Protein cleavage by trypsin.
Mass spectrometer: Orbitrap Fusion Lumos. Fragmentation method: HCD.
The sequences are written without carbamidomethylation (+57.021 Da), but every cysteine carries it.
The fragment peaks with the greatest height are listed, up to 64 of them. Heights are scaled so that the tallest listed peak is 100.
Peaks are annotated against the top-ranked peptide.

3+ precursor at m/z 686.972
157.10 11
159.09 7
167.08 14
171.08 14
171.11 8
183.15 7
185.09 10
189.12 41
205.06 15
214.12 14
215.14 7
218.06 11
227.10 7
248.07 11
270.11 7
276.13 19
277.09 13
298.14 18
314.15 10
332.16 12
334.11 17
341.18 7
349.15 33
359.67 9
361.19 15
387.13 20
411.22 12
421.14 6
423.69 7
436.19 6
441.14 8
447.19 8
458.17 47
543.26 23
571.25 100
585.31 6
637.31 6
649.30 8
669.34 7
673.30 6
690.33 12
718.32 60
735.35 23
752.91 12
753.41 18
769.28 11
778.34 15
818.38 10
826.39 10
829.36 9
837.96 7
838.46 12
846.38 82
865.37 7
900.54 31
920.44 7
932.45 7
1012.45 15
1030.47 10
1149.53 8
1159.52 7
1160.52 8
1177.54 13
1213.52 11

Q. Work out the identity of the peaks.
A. 189.12 y2 +GI, 349.15 y3 +C, 436.19 y4 +S, 769.28 y7 +GM[+15.9949]E, 1213.52 y11, 387.13 b3 +CPE, 458.17 b4 +A, 571.25 b5 +L, 718.32 b6 +F, 846.38 b7 +Q, 1030.47 b9 +PS, 1177.54 b10 +F, 171.11 y2-H2O, 1149.53 y11-CH4SO, 829.36 b7-NH3, 1012.45 b9-H2O, 1159.52 b10-H2O, 1160.52 b10-NH3, 543.26 a5, 690.33 a6, 818.38 a7, 157.10 int PS-CO, 167.08 int PS-H2O, 185.09 int PS, 205.06 int GM[+15.9949], 218.06 int CG, 227.10 int PE, 248.07 int SC, 276.13 int FQ, 277.09 int M[+15.9949]E, 298.14 int PEA, 314.15 int PSF-H2O, 332.16 int PSF, 334.11 int GM[+15.9949]E, 411.22 int PEAL, 421.14 int GM[+15.9949]ES, 447.19 int LGM[+15.9949]E, 649.30 int PSFLGM[+15.9949]

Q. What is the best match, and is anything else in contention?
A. {"CPEALFQPSFLGM[+15.9949]ESCGI": "99%"}

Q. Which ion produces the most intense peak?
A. m/z 571.25 corresponds to b5, i.e. the first 5 residues (CPEAL), charge 1+.

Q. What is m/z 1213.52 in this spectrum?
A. That peak, m/z 1213.52, is y11: the last 11 residues (PSFLGMESCGI), charge 1+.

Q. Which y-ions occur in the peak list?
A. y2, y3, y4, y7 and y11.